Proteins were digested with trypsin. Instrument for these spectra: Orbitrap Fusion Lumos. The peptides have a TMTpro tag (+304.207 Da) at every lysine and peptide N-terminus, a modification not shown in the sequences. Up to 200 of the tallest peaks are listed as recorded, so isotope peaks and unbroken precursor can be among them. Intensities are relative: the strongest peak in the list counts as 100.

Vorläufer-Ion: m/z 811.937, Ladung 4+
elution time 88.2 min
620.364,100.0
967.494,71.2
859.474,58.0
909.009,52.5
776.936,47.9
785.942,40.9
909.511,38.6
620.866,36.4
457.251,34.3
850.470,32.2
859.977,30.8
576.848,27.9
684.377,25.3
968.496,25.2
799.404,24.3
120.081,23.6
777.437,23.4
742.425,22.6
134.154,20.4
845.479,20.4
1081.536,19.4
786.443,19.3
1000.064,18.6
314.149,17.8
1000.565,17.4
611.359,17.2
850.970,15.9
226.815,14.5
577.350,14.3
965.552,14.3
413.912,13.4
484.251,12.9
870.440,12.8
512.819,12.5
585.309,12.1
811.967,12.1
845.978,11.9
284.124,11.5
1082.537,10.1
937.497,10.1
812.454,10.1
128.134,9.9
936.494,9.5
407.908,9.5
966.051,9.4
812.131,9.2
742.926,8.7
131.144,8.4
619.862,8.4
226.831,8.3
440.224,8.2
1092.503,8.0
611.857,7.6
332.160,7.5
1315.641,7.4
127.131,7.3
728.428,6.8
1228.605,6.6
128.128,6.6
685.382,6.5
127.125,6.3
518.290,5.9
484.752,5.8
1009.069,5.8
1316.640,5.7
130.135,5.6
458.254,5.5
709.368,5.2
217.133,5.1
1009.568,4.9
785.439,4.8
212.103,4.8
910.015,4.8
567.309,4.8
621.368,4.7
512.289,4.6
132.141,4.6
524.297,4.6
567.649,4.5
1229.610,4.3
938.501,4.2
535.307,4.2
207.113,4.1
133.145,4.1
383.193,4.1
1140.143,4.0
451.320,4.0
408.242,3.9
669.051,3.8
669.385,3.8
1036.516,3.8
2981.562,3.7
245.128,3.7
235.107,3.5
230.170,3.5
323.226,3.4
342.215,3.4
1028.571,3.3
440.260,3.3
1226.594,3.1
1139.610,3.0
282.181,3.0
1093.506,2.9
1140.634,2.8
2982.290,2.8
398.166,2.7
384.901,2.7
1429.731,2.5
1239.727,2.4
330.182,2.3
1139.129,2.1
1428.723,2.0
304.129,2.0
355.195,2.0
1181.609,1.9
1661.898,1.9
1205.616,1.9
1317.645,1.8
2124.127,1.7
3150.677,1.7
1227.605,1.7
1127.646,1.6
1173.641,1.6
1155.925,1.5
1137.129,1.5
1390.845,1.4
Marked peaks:
- Imm-F, 120.081
- reporter, 127.125
- reporter, 127.131
- reporter, 128.128
- reporter, 128.134
- reporter, 130.135
- reporter, 131.144
- reporter, 132.141
- reporter, 133.145
- reporter, 134.154
- int(FS-CO), 207.113
- int(NP), 212.103
- int(PF-CO), 217.133
- int(FS), 235.107
- int(PF), 245.128
- int(PAD), 284.124
- int(SPF-H2O), 314.149
- int(SPF), 332.160
- int(PADV), 383.193
- int(NPAD), 398.166
- y4-NH3, 440.224
- y4, 457.251
- y4 isotope, 458.254
- y9++, 484.251
- y9++ isotope, 484.752
- b4++, 512.819
- b2, 535.307
- b5++, 576.848
- b5++ isotope, 577.350
- y5, 585.309
- b6-H2O++, 611.359
- b6-H2O++ isotope, 611.857
- b6++, 620.364
- b6++ isotope, 620.866
- b6++ 2nd isotope, 621.368
- y6, 684.377
- y6 isotope, 685.382
- b8++, 742.425
- b8++ isotope, 742.926
- b9-H2O++, 776.936
- b9-H2O++ isotope, 777.437
- b9++, 785.942
- b9++ isotope, 786.443
- y7, 799.404
- b10-H2O++, 850.470
- b10-H2O++ isotope, 850.970
- b10++, 859.474
- b10++ isotope, 859.977
- y8, 870.440
- b11++, 909.009
- b11++ isotope, 909.511
- b11++ 2nd isotope, 910.015
- b12++, 965.552
- b12++ isotope, 966.051
- y9, 967.494
- y9 isotope, 968.496
- b13-H2O++, 1000.064
- b13-H2O++ isotope, 1000.565
- b13++, 1009.069
- b13++ isotope, 1009.568
- y10, 1081.536
- y10 isotope, 1082.537
- b15++, 1139.610
- y11, 1228.605
- y11 isotope, 1229.610
- b6, 1239.727
- y12, 1315.641
- y12 isotope, 1316.640
- y12 2nd isotope, 1317.645
- y13, 1428.723
- y13 isotope, 1429.731
- b22-H2O, 2981.562
What it could be:
#1 TEGKQSPFSFVLSFNPADVQPNAR	0.99
Modifications: only the fixed ones
Theoretical neutral mass: 3243.7174 Da
Matched intensity: 81%
Observed mass: 3243.719 Da
Order taken from the database: T1-E2, G3-K4, P7-F8, P21-R24